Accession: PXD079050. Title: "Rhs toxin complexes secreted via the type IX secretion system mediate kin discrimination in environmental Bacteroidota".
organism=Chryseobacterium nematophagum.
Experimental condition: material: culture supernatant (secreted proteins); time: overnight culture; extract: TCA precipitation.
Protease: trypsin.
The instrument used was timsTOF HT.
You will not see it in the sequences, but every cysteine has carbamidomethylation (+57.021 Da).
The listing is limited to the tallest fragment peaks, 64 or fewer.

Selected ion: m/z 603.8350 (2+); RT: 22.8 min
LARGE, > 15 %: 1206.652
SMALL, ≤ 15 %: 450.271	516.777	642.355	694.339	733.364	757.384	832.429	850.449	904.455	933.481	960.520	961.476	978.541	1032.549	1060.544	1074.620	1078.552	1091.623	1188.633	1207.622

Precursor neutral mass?
From (m/z − 1.00728) × 2 we get 1205.655 Da.

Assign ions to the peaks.
y4 450.271, y6 +ED 694.339, y7 +R 850.449, y8 +K 978.541, y9 +I 1091.623, b5 642.355, b6 +D 757.384, b7 +F 904.455, b8 +G 961.476, b9 +V 1060.544, y7-18 832.429, y8-18 960.520, a8 933.481, a9 1032.549, prec 1206.652

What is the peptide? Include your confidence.
* DIKREDFGVK, probability 0.99